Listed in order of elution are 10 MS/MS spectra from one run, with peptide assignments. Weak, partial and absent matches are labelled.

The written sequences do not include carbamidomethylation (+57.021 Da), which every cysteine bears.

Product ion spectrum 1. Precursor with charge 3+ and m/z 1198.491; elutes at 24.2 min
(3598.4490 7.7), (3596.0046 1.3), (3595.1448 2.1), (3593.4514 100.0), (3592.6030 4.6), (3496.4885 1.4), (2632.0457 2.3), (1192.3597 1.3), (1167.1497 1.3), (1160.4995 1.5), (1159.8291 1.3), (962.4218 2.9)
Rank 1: KGNENQDES[Phospho]QTSASSCDETEIQISNQEEAER
Reliability: 10%
Alternatives: KGNENQDESQTS[Phospho]ASSCDETEIQISNQEEAER (prob. 10%); KGNENQDESQTSAS[Phospho]SCDETEIQISNQEEAER (prob. 10%); KGNENQDESQTSASS[Phospho]CDETEIQISNQEEAER (prob. 10%)
Matched peaks, taking the likeliest candidate:
y8: 962.4218
b23: 2632.0457
prec: 3593.4514

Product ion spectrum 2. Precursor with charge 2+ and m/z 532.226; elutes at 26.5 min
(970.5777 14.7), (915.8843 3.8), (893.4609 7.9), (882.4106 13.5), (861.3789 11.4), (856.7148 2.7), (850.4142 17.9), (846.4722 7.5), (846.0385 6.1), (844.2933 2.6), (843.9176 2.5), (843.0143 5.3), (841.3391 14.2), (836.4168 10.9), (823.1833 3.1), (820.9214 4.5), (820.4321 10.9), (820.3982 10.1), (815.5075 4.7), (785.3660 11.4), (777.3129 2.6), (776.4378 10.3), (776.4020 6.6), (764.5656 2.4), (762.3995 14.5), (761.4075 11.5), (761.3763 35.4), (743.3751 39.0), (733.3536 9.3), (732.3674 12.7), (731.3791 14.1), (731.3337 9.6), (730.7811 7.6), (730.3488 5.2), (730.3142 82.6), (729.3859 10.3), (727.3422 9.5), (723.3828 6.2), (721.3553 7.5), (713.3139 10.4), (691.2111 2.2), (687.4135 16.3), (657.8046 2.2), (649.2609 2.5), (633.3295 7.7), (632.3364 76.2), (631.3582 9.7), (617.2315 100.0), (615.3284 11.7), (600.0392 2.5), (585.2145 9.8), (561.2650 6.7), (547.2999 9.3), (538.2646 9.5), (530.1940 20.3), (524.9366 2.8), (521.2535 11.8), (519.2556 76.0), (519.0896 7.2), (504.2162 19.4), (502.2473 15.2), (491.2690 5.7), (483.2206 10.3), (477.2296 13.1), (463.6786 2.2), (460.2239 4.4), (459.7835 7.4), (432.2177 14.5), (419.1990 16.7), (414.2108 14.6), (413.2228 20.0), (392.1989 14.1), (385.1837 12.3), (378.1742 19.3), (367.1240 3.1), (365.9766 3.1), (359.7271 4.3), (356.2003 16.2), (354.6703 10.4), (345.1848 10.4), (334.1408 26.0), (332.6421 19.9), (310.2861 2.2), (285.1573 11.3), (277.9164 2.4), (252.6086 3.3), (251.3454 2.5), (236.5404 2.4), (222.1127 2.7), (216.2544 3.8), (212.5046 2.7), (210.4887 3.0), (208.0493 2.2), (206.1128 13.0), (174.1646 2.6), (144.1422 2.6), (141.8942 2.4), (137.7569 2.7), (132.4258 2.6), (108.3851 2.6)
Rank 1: GFELSSST[Phospho]R
Reliability: 50%
Alternatives: GFELSSS[Phospho]TR (prob. 35%); GFELSS[Phospho]STR (prob. 10%)
Matched peaks, taking the likeliest candidate:
b3: 334.1408
y3-H3PO4: 345.1848
y4-H3PO4: 432.2177
y5-H3PO4: 519.2556
y4: 530.1940
y5: 617.2315
y6-H3PO4: 632.3364
y6: 730.3142
y7-H3PO4: 761.3763
y7-H2O: 841.3391

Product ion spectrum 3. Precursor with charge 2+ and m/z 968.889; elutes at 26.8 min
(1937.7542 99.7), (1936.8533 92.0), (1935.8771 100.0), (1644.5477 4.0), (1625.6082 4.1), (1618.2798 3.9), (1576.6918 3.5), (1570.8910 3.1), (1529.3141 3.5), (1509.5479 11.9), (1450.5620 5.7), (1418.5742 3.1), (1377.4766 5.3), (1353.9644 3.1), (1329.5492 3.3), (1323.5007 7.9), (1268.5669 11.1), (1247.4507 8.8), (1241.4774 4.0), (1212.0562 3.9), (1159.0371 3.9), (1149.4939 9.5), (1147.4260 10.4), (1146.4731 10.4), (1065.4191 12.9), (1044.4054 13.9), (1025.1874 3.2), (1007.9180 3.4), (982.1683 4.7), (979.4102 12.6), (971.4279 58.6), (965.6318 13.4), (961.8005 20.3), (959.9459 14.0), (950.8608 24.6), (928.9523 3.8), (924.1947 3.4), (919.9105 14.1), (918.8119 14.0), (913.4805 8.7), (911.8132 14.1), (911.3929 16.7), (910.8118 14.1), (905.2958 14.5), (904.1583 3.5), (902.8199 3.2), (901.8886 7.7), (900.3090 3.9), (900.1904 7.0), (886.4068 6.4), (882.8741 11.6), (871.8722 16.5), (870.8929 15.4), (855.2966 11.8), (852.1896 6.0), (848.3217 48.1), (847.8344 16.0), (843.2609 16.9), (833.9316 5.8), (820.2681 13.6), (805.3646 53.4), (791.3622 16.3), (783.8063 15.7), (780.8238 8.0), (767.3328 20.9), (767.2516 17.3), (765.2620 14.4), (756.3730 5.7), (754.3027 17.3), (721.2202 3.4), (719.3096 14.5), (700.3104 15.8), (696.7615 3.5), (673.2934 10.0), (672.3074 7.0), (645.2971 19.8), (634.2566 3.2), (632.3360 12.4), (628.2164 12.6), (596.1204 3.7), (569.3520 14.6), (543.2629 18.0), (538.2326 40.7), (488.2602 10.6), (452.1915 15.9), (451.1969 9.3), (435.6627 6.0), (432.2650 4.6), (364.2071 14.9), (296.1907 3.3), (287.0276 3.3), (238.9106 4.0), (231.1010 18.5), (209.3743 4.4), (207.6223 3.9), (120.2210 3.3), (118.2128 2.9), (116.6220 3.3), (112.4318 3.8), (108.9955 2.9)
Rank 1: ELAGGDFTS[Phospho]PDASASSCGK
Reliability: 75%
Alternatives: ELAGGDFT[Phospho]SPDASASSCGK (prob. 15%)
Matched peaks, taking the likeliest candidate:
y4: 451.1969
y5: 538.2326
b7-H2O: 672.3074
y8: 767.3328
y15^2: 783.8063
b8: 791.3622
y17^2: 847.8344
prec-H3PO4^2: 919.9105
y10: 979.4102
y12-H3PO4: 1149.4939
b12: 1241.4774
y12: 1247.4507
y13-NH3: 1377.4766
y14: 1509.5479

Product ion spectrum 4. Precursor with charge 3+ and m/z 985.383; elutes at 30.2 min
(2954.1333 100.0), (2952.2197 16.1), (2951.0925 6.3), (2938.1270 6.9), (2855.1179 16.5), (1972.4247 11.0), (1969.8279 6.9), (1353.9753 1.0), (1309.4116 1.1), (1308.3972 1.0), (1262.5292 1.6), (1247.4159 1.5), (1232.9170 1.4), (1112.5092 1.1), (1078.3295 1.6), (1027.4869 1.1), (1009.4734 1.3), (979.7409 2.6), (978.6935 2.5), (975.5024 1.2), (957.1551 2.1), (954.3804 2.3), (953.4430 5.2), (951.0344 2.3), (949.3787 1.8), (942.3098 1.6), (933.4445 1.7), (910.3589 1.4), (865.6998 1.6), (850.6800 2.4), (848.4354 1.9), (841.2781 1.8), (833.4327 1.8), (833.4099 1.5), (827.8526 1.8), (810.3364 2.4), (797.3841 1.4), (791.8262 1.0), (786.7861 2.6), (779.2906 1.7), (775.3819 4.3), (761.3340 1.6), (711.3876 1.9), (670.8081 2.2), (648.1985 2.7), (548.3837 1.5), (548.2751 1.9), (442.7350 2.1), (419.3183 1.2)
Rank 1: TYS[Phospho]DTDSCS[Phospho]DIPLEDPDRPVHCSK
Reliability: 10%
Alternatives: T[Phospho]YSDTDSCS[Phospho]DIPLEDPDRPVHCSK (prob. 10%); TYS[Phospho]DTDS[Phospho]CSDIPLEDPDRPVHCSK (prob. 10%); T[Phospho]YSDTDS[Phospho]CSDIPLEDPDRPVHCSK (prob. 5%)
Matched peaks, taking the likeliest candidate:
y9^2: 548.2751
b5: 648.1985
y13^2: 775.3819
prec: 2954.1333

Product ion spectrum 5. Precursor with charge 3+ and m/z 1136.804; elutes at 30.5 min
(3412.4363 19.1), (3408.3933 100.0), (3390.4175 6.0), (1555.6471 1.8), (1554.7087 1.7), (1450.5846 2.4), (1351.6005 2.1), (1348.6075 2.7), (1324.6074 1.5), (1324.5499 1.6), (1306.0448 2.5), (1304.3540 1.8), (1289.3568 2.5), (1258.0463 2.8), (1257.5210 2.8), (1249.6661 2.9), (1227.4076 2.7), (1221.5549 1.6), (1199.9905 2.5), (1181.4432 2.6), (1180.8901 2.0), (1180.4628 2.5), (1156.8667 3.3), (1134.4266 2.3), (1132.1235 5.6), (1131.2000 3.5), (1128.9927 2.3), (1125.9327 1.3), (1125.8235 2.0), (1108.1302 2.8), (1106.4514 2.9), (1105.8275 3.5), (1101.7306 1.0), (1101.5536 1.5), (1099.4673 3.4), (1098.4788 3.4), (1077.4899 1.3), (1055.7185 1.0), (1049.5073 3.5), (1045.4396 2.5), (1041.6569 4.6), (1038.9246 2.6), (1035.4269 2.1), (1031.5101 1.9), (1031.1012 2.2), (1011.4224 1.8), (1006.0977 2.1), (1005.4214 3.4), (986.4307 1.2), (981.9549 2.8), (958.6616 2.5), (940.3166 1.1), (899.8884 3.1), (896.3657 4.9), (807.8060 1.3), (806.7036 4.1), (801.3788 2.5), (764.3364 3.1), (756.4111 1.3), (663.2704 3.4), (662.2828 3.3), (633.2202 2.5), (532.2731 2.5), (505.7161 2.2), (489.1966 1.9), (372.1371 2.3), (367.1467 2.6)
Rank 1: RVEELQYMGDESSANSSSDPESNPTS[Phospho]PMAGR
Reliability: 50%
Alternatives: RVEELQYMGDESSANSSSDPESNPT[Phospho]SPMAGR (prob. 5%)
Matched peaks, taking the likeliest candidate:
y9^2: 505.7161
y12^2: 662.2828
y8: 896.3657
b8-H2O: 1031.5101
y21-H3PO4^2: 1045.4396
b8: 1049.5073
y23^2: 1180.4628
b22^2: 1199.9905
b10: 1221.5549
prec: 3408.3933

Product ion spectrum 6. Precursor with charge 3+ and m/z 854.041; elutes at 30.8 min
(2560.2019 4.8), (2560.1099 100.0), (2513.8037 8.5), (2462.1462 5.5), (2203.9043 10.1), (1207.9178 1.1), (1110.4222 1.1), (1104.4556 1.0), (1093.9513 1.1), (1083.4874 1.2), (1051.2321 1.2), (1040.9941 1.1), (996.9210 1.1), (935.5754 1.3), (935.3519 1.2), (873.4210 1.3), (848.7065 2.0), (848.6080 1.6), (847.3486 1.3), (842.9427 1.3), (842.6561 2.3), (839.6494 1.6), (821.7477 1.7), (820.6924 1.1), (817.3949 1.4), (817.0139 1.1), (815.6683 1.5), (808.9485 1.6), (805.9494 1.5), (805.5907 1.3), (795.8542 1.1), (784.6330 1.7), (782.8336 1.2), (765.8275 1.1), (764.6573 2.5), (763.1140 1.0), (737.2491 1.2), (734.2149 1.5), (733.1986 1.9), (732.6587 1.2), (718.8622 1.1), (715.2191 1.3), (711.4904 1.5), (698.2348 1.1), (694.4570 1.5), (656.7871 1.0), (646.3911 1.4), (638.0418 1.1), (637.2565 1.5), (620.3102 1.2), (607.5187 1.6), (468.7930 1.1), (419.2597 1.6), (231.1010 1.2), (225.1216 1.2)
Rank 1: VGLSPDSPAGDRNSVGS[Phospho]EGSVGS[Phospho]IR
Reliability: 10%
Alternatives: VGLSPDSPAGDRNS[Phospho]VGSEGSVGS[Phospho]IR (prob. 5%); VGLSPDSPAGDRNSVGS[Phospho]EGS[Phospho]VGSIR (prob. 5%); VGLSPDSPAGDRNS[Phospho]VGSEGS[Phospho]VGSIR (prob. 5%)
Matched peaks, taking the likeliest candidate:
y14^2: 782.8336
y21-NH3^2: 1093.9513
y21: 2203.9043
prec: 2560.1099

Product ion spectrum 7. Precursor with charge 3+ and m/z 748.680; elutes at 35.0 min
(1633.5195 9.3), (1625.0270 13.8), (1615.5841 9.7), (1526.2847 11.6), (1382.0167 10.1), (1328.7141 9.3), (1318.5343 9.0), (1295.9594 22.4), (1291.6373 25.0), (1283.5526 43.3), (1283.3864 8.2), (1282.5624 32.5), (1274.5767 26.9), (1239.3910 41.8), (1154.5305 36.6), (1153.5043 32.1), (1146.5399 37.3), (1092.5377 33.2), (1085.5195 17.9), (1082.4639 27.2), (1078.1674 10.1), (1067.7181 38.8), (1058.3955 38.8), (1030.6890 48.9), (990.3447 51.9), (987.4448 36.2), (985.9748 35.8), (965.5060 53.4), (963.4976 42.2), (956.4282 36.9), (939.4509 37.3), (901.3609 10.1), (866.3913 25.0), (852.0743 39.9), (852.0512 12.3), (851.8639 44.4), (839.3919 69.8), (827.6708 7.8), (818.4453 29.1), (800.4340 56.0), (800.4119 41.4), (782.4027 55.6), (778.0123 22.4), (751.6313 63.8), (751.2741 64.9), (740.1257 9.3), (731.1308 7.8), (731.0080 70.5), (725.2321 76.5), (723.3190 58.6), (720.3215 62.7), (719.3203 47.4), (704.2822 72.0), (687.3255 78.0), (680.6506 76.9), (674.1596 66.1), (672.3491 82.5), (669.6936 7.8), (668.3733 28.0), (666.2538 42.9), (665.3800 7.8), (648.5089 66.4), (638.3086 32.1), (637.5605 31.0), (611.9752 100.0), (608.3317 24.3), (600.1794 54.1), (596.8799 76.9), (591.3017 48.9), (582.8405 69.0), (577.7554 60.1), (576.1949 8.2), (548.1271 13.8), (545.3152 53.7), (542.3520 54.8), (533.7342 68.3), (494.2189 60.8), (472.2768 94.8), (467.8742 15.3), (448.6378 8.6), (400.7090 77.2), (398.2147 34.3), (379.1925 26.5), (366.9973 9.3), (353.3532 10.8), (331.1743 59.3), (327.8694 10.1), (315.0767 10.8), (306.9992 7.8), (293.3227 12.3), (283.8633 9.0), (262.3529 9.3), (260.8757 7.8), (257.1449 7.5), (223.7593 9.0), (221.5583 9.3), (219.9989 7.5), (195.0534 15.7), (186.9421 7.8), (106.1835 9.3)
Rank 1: RAS[Phospho]PNLFSEAQYQEAPVEK
Reliability: 90%
Matched peaks:
y7^2: 400.7090
y4: 472.2768
y6: 672.3491
b6: 719.3203
y7-H2O: 782.4027
y7: 800.4119
b7: 866.3913
b9: 1082.4639
b10: 1153.5043
y11-NH3: 1274.5767

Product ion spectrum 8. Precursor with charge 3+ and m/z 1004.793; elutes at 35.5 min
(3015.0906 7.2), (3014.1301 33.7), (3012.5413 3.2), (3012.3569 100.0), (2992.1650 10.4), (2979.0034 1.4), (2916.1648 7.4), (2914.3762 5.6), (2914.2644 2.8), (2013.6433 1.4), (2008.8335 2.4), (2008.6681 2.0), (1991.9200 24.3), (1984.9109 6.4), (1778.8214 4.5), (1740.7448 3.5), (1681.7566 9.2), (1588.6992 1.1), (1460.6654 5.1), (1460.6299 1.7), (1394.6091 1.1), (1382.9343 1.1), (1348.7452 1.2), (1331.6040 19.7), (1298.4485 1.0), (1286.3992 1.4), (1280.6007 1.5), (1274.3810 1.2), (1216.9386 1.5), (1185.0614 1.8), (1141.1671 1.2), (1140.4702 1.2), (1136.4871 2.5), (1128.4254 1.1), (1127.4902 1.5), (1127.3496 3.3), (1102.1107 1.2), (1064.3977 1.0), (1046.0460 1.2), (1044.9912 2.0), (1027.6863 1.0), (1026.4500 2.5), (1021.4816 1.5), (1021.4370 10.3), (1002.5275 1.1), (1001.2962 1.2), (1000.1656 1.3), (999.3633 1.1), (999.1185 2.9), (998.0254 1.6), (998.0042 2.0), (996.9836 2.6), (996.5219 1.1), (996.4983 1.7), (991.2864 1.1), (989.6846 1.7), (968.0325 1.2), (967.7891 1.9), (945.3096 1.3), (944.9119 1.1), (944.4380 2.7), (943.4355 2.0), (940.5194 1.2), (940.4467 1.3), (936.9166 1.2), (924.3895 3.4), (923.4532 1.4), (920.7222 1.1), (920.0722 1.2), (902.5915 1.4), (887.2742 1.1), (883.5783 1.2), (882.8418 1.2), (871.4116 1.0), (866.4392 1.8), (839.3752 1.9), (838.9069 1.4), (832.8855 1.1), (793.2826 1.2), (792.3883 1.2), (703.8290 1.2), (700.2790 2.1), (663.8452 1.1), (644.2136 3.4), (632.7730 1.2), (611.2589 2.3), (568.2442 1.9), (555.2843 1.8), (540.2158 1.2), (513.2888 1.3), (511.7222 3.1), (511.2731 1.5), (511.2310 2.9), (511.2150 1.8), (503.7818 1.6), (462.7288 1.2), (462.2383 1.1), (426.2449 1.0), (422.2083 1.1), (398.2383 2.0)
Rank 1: HGGS[Phospho]PQPLATTPLSQEPVNPPSEAS[Phospho]PTR
Reliability: 75%
Alternatives: HGGS[Phospho]PQPLATTPLSQEPVNPPSEASPT[Phospho]R (prob. 15%)
Matched peaks, taking the likeliest candidate:
y9-H3PO4^2: 462.2383
y9^2: 511.2150
y4: 540.2158
y10^2: 568.2442
y5: 611.2589
b6: 644.2136
b14-H3PO4^2: 663.8452
b14-H2O^2: 703.8290
b16-H3PO4^2: 792.3883
b16-NH3^2: 832.8855
y9-H3PO4: 923.4532
y8: 924.3895
y17^2: 943.4355
prec-NH3^3: 999.1185
y9: 1021.4370
b10: 1026.4500
b20^2: 1044.9912
b11: 1127.4902
y22^2: 1185.0614
y12: 1331.6040
y13: 1460.6299
y14: 1588.6992
b16: 1681.7566
b17: 1778.8214
b19: 1991.9200
prec: 3012.3569

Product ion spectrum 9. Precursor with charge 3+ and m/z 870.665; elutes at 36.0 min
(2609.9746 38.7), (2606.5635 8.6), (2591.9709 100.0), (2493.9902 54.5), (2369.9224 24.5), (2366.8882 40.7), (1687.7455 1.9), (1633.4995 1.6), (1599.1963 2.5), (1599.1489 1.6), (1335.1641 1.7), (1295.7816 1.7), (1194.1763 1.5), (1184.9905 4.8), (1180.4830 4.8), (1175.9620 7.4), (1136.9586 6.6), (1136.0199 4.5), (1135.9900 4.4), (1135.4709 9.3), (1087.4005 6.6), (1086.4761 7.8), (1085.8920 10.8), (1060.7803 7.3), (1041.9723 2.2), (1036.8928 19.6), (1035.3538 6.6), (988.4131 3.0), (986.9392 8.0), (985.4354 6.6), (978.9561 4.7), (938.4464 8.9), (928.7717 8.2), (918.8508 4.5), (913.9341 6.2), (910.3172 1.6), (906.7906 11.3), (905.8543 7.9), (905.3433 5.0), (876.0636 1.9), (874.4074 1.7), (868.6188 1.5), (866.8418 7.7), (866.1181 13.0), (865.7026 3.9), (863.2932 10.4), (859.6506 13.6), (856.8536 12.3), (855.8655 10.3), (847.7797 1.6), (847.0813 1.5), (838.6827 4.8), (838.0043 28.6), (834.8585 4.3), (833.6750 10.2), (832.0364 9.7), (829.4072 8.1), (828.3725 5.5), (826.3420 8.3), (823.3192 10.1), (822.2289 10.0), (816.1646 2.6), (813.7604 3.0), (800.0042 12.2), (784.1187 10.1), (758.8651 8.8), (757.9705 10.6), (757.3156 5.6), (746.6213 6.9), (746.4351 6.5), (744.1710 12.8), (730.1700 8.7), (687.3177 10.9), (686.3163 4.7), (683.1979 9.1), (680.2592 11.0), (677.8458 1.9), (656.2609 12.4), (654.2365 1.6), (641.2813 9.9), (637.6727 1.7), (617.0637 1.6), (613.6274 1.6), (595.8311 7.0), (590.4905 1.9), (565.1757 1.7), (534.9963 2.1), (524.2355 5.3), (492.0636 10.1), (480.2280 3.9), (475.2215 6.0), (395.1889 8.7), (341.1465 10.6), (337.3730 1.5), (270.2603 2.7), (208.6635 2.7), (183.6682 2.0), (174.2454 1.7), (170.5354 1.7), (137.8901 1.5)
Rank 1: QDPVTYIS[Phospho]ET[Phospho]DEEDDFMCKK
Reliability: 65%
Alternatives: QDPVTY[Phospho]IS[Phospho]ETDEEDDFMCKK (prob. 10%); QDPVTY[Phospho]ISET[Phospho]DEEDDFMCKK (prob. 10%)
Matched peaks, taking the likeliest candidate:
b3: 341.1465
b5-NH3: 524.2355
b6-H2O: 686.3163
y6: 828.3725
prec-H3PO4^3: 838.0043
y15^2: 1035.3538
y16-H3PO4^2: 1036.8928
y16^2: 1085.8920
y18: 2366.8882
prec: 2609.9746

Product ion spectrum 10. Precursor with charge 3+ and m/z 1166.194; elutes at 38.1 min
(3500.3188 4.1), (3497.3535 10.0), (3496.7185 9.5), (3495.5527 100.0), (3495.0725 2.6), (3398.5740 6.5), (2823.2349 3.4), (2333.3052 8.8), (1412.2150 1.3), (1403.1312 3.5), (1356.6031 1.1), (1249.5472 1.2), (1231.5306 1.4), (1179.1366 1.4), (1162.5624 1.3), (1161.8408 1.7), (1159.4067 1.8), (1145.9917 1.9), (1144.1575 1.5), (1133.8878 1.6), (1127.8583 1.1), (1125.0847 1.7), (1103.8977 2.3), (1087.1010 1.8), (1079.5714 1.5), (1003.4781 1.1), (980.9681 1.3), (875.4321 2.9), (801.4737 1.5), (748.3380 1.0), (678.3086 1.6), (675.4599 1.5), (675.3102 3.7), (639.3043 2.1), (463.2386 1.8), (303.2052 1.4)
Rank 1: KGEEVEPAPIVDSGTVSDQDS[Phospho]CLQSLPDCGVK
Reliability: 25%
Alternatives: KGEEVEPAPIVDSGTVS[Phospho]DQDSCLQSLPDCGVK (prob. 15%); KGEEVEPAPIVDS[Phospho]GTVSDQDSCLQSLPDCGVK (prob. 15%); KGEEVEPAPIVDSGT[Phospho]VSDQDSCLQSLPDCGVK (prob. 5%)
Matched peaks, taking the likeliest candidate:
y3: 303.2052
y4: 463.2386
y6: 675.3102
y8: 875.4321
y9: 1003.4781
b26-NH3^2: 1403.1312

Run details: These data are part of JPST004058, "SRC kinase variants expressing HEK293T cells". Derived from Homo sapiens. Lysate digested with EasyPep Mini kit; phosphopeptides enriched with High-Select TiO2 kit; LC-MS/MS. Enzyme: trypsin.